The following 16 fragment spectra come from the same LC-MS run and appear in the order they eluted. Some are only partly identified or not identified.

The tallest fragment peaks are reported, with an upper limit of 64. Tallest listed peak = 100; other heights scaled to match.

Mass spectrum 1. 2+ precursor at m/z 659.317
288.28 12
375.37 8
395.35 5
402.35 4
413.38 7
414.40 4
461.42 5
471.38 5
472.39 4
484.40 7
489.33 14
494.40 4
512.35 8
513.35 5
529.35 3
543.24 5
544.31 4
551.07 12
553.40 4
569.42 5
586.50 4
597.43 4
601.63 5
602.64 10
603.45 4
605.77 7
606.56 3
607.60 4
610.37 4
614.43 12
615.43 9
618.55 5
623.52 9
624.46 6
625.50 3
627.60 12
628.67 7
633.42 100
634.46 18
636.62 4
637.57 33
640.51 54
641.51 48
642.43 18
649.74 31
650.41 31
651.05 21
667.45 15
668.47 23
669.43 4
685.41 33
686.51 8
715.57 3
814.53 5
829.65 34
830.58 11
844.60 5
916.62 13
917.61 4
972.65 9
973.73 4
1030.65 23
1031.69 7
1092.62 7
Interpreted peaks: 633.42 = y6, 829.65 = y8, 916.62 = y9, 1030.65 = y10, 288.28 = b2, 402.35 = b3, 489.33 = b4, 586.50 = b5, 685.41 = b6, 471.38 = b4-H2O, 569.42 = b5-NH3, 667.45 = b6-H2O, 668.47 = b6-NH3, 461.42 = a4, 650.41 = precursor-H2O++, 634.46 = y6 M+1, 669.43 = b6-NH3 M+1, 686.51 = b6 M+1, 830.58 = y8 M+1, 917.61 = y9 M+1, 1031.69 = y10 M+1
ID: LC[+71.0371]NSPVPQM[+15.9949]GGK 75%; LC[+71.0371]NSPVP[+15.9949]QMGGK 10%
Observed mass: 1316.619 Da

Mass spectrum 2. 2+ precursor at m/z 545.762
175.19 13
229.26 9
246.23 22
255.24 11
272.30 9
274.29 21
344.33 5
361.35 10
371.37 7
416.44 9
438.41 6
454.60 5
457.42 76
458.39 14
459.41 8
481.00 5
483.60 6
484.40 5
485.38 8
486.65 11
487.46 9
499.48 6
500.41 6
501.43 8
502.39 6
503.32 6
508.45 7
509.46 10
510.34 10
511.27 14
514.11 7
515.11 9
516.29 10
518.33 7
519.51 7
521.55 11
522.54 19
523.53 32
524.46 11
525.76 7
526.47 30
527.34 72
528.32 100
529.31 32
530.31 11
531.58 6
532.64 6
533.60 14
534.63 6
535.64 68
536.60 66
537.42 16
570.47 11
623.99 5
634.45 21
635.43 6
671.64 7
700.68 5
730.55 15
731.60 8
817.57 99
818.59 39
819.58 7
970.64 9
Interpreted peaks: 175.19 = y1, 457.42 = y4, 229.26 = y4++, 570.47 = y5, 730.55 = y6, 817.57 = y7, 274.29 = b2, 361.35 = b3, 634.45 = b5, 344.33 = b3-NH3, 503.32 = b4-H2O, 246.23 = a2, 458.39 = y4 M+1, 635.43 = b5 M+1, 818.59 = y7 M+1
ID: C[+71.0371]VSC[+57.0215]LPGQR 75%
Observed mass: 1089.509 Da

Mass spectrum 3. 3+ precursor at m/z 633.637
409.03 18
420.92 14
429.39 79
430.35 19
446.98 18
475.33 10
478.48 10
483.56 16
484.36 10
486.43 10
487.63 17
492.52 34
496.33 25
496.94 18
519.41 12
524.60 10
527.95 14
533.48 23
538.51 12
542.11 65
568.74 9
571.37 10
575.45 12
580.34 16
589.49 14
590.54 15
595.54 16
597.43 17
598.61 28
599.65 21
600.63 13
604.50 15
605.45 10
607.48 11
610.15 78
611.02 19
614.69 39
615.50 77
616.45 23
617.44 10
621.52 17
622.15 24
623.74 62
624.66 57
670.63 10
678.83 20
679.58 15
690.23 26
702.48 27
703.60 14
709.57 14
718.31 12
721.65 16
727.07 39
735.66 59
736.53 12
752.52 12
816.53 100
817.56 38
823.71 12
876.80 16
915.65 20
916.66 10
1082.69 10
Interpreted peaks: 429.39 = y4, 702.48 = y6, 816.53 = y7, 915.65 = y8, 538.51 = y9++, 752.52 = y13++, 492.52 = b9++, 1082.69 = b10, 542.11 = b10++, 678.83 = b12++, 735.66 = b13++, 876.80 = b16++, 595.54 = y10++ or b6, 430.35 = y4 M+1, 703.60 = y6 M+1, 817.56 = y7 M+1, 916.66 = y8 M+1
ID: AVSHSLNNC[+57.0215]VNC[+57.0215]LPGQK as its M+1 isotope 70%; AVSHSLNNC[+57.0215]VN[+0.9840]C[+57.0215]LPGQK 15%
Observed mass: 1897.889 Da (M+1 peak)

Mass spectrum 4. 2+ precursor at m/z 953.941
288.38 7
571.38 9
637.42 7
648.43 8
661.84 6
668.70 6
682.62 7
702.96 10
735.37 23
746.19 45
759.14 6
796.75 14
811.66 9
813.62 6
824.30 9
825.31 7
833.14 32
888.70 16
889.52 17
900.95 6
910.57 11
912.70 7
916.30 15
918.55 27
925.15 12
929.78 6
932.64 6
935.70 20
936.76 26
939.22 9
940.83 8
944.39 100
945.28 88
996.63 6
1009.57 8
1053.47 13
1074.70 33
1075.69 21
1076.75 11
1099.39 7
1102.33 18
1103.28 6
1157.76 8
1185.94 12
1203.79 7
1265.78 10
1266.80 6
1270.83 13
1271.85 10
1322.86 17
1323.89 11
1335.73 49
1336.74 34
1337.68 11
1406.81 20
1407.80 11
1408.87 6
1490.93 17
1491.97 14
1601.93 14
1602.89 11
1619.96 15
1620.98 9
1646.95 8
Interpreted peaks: none made
ID: no peptide assigned
Observed mass: 1905.867 Da

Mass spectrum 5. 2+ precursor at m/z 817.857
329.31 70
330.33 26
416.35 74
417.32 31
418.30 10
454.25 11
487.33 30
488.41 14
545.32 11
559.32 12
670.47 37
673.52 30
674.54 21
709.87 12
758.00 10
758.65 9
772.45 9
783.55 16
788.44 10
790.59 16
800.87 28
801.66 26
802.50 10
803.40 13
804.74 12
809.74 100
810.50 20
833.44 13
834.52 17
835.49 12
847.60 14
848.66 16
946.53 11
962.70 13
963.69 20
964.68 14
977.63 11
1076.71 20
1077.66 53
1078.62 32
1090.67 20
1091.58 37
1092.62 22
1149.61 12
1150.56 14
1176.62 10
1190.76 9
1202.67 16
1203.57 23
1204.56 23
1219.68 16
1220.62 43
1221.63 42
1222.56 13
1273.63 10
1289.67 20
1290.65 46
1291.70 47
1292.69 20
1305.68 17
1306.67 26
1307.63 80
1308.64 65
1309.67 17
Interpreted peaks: none made
ID: no reliable match
Observed mass: 1633.699 Da

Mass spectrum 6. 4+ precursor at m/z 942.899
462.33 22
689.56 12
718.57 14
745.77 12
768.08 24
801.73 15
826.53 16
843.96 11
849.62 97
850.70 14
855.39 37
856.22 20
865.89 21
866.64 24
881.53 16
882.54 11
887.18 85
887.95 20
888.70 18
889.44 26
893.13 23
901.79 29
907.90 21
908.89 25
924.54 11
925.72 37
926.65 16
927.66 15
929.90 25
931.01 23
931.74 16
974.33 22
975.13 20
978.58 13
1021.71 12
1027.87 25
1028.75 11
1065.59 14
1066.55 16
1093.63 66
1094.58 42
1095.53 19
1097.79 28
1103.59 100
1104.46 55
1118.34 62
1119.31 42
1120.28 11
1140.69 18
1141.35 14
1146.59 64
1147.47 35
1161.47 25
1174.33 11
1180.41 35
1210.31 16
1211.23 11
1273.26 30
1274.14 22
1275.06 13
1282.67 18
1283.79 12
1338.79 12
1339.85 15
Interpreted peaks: 462.33 = y4, 689.56 = y6, 849.62 = y7, 978.58 = y8, 1093.63 = y9, 768.08 = y14++, 1118.34 = b19++, 1210.31 = b21++, 855.39 = b23+++, 1338.79 = b24++, 1273.26 = b23-H2O++, 1146.59 = y20-H2O++ or b30+++, 850.70 = y7 M+1, 1094.58 = y9 M+1
ID: C[+71.0371]QPGFHSLTEAGC[+57.0215]RPC[+57.0215]SC[+57.0215]DPSGSIDEC[+57.0215]NIETGR 30%
Observed mass: 3767.567 Da

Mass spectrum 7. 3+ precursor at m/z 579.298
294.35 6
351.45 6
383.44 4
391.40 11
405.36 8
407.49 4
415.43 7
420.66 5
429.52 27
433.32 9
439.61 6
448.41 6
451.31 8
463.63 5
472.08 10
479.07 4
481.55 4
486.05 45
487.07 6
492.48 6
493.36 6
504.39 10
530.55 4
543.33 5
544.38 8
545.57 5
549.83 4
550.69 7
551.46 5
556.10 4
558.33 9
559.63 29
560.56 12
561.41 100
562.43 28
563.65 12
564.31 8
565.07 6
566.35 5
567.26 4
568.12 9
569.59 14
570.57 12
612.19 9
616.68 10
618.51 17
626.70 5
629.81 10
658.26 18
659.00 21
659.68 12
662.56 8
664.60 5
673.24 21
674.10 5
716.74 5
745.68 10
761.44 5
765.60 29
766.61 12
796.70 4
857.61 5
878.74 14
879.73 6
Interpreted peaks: 391.40 = y3, 504.39 = y4, 618.51 = y5, 765.60 = y6, 878.74 = y7, 745.68 = b7, 486.05 = b9++, 766.61 = y6 M+1, 879.73 = y7 M+1
ID: SKHGGN[+0.9840]YLLFNLSER 90%
Observed mass: 1734.872 Da

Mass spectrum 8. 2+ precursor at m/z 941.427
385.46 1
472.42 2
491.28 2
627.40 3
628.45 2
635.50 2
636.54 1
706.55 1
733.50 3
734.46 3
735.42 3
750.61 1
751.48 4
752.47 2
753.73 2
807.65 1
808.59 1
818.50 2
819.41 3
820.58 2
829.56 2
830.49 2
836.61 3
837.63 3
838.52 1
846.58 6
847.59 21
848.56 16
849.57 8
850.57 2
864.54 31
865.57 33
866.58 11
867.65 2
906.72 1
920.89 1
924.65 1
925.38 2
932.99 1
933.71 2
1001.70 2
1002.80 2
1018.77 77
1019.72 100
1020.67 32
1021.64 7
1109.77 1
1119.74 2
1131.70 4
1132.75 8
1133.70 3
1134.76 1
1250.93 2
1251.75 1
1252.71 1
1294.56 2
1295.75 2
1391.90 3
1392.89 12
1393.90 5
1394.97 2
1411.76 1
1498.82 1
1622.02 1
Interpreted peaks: none made
ID: none found
Observed mass: 1880.839 Da

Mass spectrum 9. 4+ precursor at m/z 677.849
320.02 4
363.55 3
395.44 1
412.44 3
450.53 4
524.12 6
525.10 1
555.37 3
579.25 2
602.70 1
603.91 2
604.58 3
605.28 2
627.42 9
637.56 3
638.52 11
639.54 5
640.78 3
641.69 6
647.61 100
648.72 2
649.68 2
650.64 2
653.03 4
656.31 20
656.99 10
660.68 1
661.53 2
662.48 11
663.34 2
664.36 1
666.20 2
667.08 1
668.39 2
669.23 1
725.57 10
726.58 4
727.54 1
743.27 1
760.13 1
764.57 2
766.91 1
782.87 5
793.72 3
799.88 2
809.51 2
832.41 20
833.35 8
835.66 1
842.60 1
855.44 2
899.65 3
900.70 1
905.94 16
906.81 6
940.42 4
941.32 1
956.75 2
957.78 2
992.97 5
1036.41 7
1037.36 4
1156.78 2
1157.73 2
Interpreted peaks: 412.44 = y4, 638.52 = y6, 725.57 = y7, 899.65 = y8, 450.53 = y8++, 832.41 = b15++, 905.94 = b16++, 662.48 = b17+++, 1036.41 = b18++, 656.31 = b17-H2O+++ or y12-H2O++, 639.54 = y6 M+1, 726.58 = y7 M+1, 900.70 = y8 M+1
ID: ALEATTEHIRQELAVFC[+71.0371]SPEPPAK 40%
Observed mass: 2707.367 Da

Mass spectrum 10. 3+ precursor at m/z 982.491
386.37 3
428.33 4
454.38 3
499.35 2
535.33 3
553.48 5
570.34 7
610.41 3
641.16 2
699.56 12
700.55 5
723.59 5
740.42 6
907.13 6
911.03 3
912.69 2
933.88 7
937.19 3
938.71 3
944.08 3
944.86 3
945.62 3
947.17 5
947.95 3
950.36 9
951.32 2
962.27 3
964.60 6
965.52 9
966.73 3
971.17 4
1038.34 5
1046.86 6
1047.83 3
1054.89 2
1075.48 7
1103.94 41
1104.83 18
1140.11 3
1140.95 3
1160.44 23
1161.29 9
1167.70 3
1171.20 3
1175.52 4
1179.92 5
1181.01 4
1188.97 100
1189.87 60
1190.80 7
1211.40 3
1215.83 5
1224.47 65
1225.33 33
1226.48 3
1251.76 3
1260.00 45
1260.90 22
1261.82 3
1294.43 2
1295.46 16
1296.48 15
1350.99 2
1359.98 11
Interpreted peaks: 699.56 = y6, 1251.76 = y11, 947.17 = y17++, 1103.94 = y20++, 1160.44 = y21++, 1188.97 = y22++, 1224.47 = y23++, 1260.00 = y24++, 1295.46 = y25++, 1359.98 = y26++, 428.33 = b4, 499.35 = b5, 570.34 = b6, 740.42 = b8, 610.41 = b7-NH3, 964.60 = b10-H2O, 965.52 = b10-NH3, 700.55 = y6 M+1
ID: LNEAAAGLNQAATELVQASRGT[+79.9663]PQDLAR 75%; LNEAAAGLNQAATELVQAS[+79.9663]RGTPQDLAR 15%
Observed mass: 2944.451 Da

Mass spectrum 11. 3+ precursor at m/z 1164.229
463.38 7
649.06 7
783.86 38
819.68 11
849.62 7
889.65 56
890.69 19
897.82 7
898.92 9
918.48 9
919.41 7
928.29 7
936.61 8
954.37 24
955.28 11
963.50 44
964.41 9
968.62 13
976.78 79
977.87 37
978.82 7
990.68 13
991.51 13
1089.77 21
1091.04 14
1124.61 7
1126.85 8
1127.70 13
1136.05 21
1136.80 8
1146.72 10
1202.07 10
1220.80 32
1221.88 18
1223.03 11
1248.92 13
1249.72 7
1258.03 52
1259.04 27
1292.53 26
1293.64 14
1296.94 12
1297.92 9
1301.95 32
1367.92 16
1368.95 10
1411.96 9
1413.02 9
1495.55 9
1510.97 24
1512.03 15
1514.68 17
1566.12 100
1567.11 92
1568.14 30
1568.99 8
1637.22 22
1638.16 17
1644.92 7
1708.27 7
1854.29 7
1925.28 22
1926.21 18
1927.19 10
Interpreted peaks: 463.38 = y5, 889.65 = y9, 976.78 = y10, 1089.77 = y11, 1220.80 = y12, 1367.92 = y13, 1566.12 = y15, 783.86 = y15++, 1637.22 = y16, 1708.27 = y17, 990.68 = y20++, 1495.55 = y29++, 968.62 = b9, 1413.02 = b13, 928.29 = b18++, 963.50 = b19++, 1258.03 = b24++, 1301.95 = b25++, 890.69 = y9 M+1, 977.87 = y10 M+1, 1221.88 = y12 M+1, 1368.95 = y13 M+1, 1567.11 = y15 M+1, 1638.16 = y16 M+1
ID: GISEDSHLESLQ[+0.9840]DVGQSAAPTFMISPETVTGTGK 40%; GISEDSHLESLQDVGQ[+0.9840]SAAPTFMISPETVTGTGK 40%
Observed mass: 3489.665 Da

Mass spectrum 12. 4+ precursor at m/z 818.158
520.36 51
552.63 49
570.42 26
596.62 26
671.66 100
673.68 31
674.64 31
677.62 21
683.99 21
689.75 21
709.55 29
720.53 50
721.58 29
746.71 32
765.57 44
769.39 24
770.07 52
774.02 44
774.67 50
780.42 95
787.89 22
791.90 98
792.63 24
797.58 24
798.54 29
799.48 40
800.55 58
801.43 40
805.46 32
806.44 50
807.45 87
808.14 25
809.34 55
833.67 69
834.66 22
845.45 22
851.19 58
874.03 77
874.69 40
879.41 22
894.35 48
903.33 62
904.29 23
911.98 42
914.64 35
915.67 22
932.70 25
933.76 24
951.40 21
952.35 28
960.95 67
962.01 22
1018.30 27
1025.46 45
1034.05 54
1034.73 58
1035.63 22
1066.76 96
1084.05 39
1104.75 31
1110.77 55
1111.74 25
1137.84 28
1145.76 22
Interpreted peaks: 520.36 = y4, 720.53 = y6, 833.67 = y7, 932.70 = y8, 570.42 = y15+++, 903.33 = y16++, 960.95 = y17++, 1084.05 = y19++, 721.58 = y6 M+1, 834.66 = y7 M+1
ID: SC[+71.0371]RPNDVTC[+57.0215]VFDPVHTISHTVISLPTFR 60%
Observed mass: 3268.603 Da

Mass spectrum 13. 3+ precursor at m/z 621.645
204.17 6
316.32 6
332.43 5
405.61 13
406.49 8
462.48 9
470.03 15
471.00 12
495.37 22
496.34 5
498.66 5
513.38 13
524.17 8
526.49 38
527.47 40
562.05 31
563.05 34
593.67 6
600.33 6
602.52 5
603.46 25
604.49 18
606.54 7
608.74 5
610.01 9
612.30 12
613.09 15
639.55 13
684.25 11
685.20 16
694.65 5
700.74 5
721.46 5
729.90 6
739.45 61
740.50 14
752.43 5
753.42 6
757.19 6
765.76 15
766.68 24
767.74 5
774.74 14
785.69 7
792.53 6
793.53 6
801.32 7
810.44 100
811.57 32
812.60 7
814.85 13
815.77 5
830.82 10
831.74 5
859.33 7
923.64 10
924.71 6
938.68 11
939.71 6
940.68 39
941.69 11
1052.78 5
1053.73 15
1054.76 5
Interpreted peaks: 753.42 = y6, 923.64 = y8, 462.48 = y8++, 526.49 = y9++, 562.05 = y10++, 830.82 = y14++, 316.32 = b3, 603.46 = b5, 613.09 = b11++, 793.53 = b7-H2O, 924.71 = y8 M+1
ID: DSLMRHAKGLDQDTFK as its M+1 isotope 50%; DSLMRHAKGLDQ[+0.9840]DTFK 35%
Observed mass: 1861.913 Da (M+1 peak)

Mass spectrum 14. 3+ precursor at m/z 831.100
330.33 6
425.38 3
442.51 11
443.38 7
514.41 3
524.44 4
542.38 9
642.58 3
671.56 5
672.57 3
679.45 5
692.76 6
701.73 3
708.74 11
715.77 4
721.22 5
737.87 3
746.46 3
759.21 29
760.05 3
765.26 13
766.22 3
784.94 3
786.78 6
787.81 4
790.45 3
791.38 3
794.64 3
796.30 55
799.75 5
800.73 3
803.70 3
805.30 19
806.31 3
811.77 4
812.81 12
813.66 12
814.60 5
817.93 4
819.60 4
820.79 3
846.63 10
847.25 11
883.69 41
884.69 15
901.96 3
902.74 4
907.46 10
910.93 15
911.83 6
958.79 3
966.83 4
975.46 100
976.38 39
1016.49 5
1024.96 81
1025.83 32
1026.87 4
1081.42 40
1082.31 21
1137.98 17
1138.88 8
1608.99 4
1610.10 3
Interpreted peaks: none made
ID: unidentified
Observed mass: 2490.278 Da

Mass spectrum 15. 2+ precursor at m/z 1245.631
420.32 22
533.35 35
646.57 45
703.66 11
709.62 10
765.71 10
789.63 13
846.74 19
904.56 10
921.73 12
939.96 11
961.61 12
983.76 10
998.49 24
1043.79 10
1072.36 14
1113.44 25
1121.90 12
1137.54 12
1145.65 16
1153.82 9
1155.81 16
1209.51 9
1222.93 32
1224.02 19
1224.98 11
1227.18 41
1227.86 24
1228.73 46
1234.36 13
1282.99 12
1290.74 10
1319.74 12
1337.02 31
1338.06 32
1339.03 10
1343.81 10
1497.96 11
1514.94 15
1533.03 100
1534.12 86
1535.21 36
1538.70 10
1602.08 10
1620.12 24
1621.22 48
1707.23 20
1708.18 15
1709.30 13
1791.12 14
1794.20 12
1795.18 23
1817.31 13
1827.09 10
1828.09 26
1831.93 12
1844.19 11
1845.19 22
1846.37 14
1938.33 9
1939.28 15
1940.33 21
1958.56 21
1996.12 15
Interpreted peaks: 420.32 = y4, 533.35 = y5, 646.57 = y6, 846.74 = y8, 1121.90 = y10, 1222.93 = y11, 1338.06 = y12, 1621.22 = y15, 1795.18 = y17, 1939.28 = y19, 1996.12 = y20, 1072.36 = y21++, 1153.82 = b12, 1845.19 = b18, 765.71 = b8-H2O, 1827.09 = b18-H2O, 1828.09 = b18-NH3, 1940.33 = b19-H2O, 1224.02 = y11 M+1, 1339.03 = y12 M+1, 1846.37 = b18 M+1
ID: VTFFGGSSSSPVN[+0.9840]TFQTVLITDGK 65%; VTFFGGSSSSPVNTFQTVLITDGK as its M+1 isotope 15%; VTFFGGSSSSPVNTFQ[+0.9840]TVLITDGK 5%
Observed mass: 2489.247 Da

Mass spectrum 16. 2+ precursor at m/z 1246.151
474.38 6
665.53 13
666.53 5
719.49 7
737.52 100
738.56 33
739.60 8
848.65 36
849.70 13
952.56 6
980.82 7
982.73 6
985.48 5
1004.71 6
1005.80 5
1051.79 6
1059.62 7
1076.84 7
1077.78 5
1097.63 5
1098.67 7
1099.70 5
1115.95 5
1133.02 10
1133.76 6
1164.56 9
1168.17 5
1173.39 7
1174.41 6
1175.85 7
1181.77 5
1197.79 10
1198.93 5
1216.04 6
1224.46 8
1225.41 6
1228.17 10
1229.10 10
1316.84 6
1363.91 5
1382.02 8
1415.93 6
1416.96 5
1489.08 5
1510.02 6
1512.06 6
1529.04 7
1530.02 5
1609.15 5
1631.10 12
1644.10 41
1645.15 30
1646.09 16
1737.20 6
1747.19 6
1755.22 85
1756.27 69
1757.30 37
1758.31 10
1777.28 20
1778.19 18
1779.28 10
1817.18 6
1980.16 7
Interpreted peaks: none made
ID: unidentified
Observed mass: 2490.287 Da

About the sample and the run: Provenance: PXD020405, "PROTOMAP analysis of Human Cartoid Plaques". Organism of origin: Homo sapiens. Sample conditions: material: carotid atherosclerotic plaque tissue; clinical group: carotid atherosclerosis; method: SDS-PAGE in-gel tryptic digest, label-free LC-MS/MS; fraction: gel band 2. Digestion: trypsin. The fragments were produced by CID. Fragment masses are of low resolution, good to about 0.5 m/z.